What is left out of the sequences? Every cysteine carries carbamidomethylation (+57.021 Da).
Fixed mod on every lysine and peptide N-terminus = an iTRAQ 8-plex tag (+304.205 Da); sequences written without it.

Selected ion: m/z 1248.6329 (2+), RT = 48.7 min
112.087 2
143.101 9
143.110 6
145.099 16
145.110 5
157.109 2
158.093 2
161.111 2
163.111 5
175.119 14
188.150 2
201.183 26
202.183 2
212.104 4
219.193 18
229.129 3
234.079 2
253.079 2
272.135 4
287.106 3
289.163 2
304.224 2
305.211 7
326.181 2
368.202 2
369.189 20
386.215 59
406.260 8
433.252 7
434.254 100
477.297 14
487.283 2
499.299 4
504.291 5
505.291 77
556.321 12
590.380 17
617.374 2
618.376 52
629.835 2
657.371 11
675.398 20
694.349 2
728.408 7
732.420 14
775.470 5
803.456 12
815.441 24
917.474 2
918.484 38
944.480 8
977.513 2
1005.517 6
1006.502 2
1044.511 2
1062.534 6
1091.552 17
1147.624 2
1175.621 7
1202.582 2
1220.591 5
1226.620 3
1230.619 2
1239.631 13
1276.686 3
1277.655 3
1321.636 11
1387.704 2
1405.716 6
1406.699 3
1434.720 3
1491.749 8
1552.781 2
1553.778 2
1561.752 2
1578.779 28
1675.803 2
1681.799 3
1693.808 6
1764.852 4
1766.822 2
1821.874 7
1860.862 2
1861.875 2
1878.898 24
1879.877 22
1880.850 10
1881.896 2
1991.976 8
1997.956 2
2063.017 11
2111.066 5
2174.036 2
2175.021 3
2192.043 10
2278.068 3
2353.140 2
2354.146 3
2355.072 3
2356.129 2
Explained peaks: y1 = 175.119; y2 = 289.163; y3 = 386.215; y4 = 499.299; y5 = 556.321; y6 = 657.371; y7 = 728.408; y8 = 815.441; y9 = 944.480; y10 = 1091.552; y11 = 1220.591; y12 = 1321.636; y13 = 1434.720; y14 = 1491.749; y15 = 1578.779; y16 = 1693.808; y17 = 1764.852; y18 = 1821.874; y19 = 1878.898; y20 = 1991.976; y21 = 2063.017; b1 = 434.254; b2 = 505.291; b3 = 618.376; b4 = 675.398; b5 = 732.420; b6 = 803.456; b7 = 918.484; b8 = 1005.517; b9 = 1062.534; b10 = 1175.621; b11 = 1276.686; b12 = 1405.716; b13 = 1552.781; b14 = 1681.799; b18 = 1997.956; b19 = 2111.066; y1-H2O = 157.109; y1-NH3 = 158.093; y2-NH3 = 272.135; y3-H2O = 368.202; y3-NH3 = 369.189; y11-H2O = 1202.582; y15-NH3 = 1561.752; y16-H2O = 1675.803; y19-H2O = 1860.862; y19-NH3 = 1861.875; b2-H2O = 487.283; b12-H2O = 1387.704; a1 = 406.260; a2 = 477.297; a3 = 590.380; a10 = 1147.624; precursor-H2O²⁺ = 1239.631; int PN = 212.104; immonium R-NH3 = 112.087; cleaved tag = 305.211; b13 M+1 = 1553.778
Best hit: EALGGADSGLTEFESATGIPNR (prob. 0.99)
Chemical formula: C99[13C]7H170N29[15N]O39; Calculated mass: 2495.2447 Da; Bonds covered: 21 of 21; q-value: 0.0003; Order taken from the database: none

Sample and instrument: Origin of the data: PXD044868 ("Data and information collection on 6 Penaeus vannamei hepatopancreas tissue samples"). The sample comes from Penaeus vannamei. Conditions of this sample: material: hepatopancreas; treatment: white spot syndrome virus infection; time: 12 h post infection. Enzymatic digestion was performed using trypsin. Acquisition instrument: Q Exactive HF.